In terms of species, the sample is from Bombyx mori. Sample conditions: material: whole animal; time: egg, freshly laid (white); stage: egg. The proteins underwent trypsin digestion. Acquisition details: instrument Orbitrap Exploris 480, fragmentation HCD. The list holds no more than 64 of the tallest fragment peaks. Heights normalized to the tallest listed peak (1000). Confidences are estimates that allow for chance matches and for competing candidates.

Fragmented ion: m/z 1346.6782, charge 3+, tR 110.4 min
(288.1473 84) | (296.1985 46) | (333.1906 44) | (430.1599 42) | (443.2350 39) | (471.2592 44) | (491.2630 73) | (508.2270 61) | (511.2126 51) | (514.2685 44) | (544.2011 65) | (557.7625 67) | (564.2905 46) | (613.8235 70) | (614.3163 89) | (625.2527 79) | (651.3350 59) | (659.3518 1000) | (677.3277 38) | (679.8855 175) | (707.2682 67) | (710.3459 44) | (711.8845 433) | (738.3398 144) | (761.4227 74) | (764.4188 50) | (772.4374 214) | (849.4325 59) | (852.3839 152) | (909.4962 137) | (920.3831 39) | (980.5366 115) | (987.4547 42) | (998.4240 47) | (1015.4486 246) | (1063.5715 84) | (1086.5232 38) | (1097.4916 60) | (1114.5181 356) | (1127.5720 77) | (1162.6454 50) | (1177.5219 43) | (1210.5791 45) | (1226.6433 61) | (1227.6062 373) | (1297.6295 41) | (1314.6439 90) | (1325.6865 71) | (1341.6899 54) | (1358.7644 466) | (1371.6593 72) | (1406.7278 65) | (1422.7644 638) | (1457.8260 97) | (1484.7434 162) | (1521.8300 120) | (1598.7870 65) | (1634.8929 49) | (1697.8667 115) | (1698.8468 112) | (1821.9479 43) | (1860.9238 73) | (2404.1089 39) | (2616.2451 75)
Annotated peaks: y(7)+ 659.35, y(14)+ 1422.76, y(14)-CH4SO+ 1358.76, y(14)++ 711.88, b(10)+ 1227.61, b(9)+ 1114.52, b(8)+ 1015.45, y(8)+ 772.44, y(14)-CH4SO++ 679.89, b(13)+ 1484.74, b(7)+ 852.38, b(6)+ 738.34, y(9)+ 909.50, y(15)+ 1521.83, b(15)+ 1697.87, y(10)+ 980.54, y(15)-CH4SO+ 1457.83, b(11)+ 1314.64, y(11)-CH4SO+ 1063.57, b(5)+ 625.25, y(11)+ 1127.57, y(15)++ 761.42, y(5)+ 491.26, b(16)+ 1860.92, b(12)+ 1371.66, y(12)++ 613.82, b(9)++ 557.76, b(14)+ 1598.79, b(8)++ 508.23, y(12)+ 1226.64, b(9)-NH3+ 1097.49, b(15)++ 849.43, internal-PVVM(ox)AH 651.34, b(4)+ 511.21, y(12)-CH4SO+ 1162.65, b(8)-NH3+ 998.42, internal-VPV 296.20, y(11)++ 564.29, b(10)-NH3+ 1210.58, a(6)+ 710.35, y(3)+ 333.19, a(8)+ 987.45, internal-QDAD 430.16, b(21)+ 2404.11, internal-PVVM(ox) 443.24, b(12)-H2O++ 677.33, a(9)+ 1086.52
ID: HVC(cam)NNLNYVISGINVYNQDADIVPVVM(ox)AHLPAGTSAR 99%
Modified residues: carbamidomethylation on C3 and oxidation on M27
Molecular formula: C175H277N51O55S2
Calculated monoisotopic mass: 4036.9888 Da
Intensity explained: 87%
Protein: Egg-specific protein (693022, Q17219)
Order taken from the database: H1-N4, N17-D21, P24-V25, P31-A32, G33-T34, S35-R37